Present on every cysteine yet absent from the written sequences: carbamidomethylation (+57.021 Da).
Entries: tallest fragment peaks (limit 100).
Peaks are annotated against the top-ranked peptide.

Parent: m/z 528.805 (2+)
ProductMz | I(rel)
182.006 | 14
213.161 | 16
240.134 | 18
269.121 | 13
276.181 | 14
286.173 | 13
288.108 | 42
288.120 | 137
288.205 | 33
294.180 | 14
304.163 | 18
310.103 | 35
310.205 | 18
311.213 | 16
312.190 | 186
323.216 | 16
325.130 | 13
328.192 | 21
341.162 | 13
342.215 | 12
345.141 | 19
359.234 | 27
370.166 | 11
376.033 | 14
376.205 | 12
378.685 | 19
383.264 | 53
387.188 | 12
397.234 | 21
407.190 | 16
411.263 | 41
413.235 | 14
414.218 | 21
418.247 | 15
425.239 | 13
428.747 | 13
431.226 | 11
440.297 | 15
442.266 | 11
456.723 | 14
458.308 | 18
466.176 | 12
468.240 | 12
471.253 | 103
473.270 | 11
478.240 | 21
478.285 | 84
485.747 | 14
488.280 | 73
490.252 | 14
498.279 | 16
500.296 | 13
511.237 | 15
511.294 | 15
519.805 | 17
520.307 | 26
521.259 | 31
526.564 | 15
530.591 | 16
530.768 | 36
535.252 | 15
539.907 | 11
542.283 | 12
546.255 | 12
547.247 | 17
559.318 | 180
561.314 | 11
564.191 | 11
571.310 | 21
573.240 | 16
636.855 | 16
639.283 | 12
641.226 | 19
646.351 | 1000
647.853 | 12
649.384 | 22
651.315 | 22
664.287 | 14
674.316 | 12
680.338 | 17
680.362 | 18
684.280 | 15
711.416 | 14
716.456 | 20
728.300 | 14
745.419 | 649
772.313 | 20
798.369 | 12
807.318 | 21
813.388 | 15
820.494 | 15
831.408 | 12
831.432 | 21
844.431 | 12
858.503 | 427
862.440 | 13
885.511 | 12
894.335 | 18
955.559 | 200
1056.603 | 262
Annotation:
359.234  y3
488.280  y4
559.318  y5
646.351  y6
745.419  y7
858.503  y8
955.559  y9
478.285  y9++
312.190  b3
411.263  b4
342.215  y3-NH3
471.253  y4-NH3
542.283  y5-NH3
294.180  b3-H2O
680.362  b7-H2O
383.264  a4
519.805  prec-H2O++
1056.603  prec
213.161  int(LV)
288.120  int(SAE)
387.188  int(VSAE)
Candidate peptides:
- TPLVSAEIAR | firm, 99%
Modified residues: none; Chemical formula: C46H81N13O15; Cleavages seen: 7 of 9; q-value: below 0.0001; Source protein: Ferritin-like domain protein (CCNA_01806, A0A0H3CAC8); Protein positions: 252-261; Protein's organism: Caulobacter vibrioides

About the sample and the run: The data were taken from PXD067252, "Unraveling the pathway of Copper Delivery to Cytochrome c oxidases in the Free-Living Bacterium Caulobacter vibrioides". The sample analysed here came from Caulobacter vibrioides NA1000. Sample conditions: strain: NA1000; material: whole cells. Digestion protease: trypsin. Which instrument? timsTOF Pro.